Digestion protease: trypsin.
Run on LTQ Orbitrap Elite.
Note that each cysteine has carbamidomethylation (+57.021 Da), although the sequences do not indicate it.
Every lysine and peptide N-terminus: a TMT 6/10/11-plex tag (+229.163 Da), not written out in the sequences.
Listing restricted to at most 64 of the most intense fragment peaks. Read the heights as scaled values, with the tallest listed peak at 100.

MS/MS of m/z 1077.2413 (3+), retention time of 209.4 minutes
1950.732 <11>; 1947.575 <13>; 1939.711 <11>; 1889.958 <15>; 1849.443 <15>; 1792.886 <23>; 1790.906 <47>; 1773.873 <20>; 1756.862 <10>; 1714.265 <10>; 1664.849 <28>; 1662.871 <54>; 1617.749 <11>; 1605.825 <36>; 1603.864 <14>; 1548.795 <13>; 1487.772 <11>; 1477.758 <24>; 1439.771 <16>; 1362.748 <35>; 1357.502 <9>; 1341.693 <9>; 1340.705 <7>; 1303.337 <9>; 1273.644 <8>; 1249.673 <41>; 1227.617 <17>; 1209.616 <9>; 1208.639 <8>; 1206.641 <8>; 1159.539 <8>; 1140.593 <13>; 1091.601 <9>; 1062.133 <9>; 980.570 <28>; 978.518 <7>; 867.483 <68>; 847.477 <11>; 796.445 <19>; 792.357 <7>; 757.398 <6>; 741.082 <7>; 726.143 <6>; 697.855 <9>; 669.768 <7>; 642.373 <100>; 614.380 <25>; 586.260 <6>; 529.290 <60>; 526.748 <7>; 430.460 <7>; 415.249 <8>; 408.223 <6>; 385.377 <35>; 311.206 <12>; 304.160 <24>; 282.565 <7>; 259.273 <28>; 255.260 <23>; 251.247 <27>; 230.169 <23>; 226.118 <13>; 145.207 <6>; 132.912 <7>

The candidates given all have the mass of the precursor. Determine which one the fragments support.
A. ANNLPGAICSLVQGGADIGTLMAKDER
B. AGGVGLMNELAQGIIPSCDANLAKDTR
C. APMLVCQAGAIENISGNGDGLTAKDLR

Final answer: A, ANNLPGAICSLVQGGADIGTLMAKDER. Compare the matched b and y ions: 21 for A, 3 for B and 2 for C.

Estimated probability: 99%
Peak identities: 226.118 int(PGA), 230.169 intact tag, 304.160 y2, 415.249 b2, 529.290 b3, 586.260 int(PGAICS), 614.380 a4, 642.373 b4, 796.445 b6, 847.477 y5, 867.483 b7, 978.518 y6, 980.570 b8, 1091.601 y7, 1140.593 b9, 1208.639 y21-H2O++, 1209.616 b10-H2O, 1227.617 b10, 1249.673 y9, 1340.705 b11, 1362.748 y10, 1439.771 b12, 1477.758 y11, 1548.795 y12, 1605.825 y13, 1662.871 y14, 1664.849 b15-NH3, 1773.873 y15-NH3, 1790.906 y15, 1889.958 y16